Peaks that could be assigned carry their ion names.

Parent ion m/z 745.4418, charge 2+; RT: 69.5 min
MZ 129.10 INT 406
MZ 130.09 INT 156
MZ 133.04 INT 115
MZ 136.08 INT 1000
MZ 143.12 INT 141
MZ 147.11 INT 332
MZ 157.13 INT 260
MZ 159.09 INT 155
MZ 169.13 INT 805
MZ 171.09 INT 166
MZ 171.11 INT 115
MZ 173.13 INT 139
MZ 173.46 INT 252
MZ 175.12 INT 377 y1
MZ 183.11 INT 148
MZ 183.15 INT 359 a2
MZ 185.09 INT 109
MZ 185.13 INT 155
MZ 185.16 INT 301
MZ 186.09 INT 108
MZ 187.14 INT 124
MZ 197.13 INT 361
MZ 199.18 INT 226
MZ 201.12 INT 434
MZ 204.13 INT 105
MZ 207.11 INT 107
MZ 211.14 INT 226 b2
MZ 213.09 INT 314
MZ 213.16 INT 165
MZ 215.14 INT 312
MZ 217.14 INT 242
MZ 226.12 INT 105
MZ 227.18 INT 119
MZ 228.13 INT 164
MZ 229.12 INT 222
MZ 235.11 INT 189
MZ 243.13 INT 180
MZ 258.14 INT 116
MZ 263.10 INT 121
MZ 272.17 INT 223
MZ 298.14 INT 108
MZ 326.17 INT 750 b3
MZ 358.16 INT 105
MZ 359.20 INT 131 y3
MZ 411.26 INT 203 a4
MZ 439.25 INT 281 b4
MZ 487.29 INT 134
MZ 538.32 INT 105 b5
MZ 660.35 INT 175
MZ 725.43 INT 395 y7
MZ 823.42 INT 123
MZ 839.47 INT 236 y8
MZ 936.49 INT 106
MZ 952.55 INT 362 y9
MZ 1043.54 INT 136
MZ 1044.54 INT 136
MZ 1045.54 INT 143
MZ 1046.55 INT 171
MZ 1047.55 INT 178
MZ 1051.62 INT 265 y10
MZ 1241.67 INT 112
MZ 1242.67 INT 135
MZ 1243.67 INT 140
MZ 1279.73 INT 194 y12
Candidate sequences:
1. PLDIVLNPLGVPSR, 99%
PTMs: none
Molecular formula: C68H116N18O19
Theoretical neutral mass: 1488.8664 Da
Matched intensity: 27%
Bond coverage: 8 of 13
Observed mass: 1488.869 Da
Order not shown by the fragments: P1-L2, P8-V11, P12-S13

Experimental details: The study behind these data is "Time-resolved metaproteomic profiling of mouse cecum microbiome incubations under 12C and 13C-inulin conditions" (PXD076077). The digesting enzyme was trypsin. Spectra were acquired by HCD fragmentation; the instrument was Orbitrap Fusion.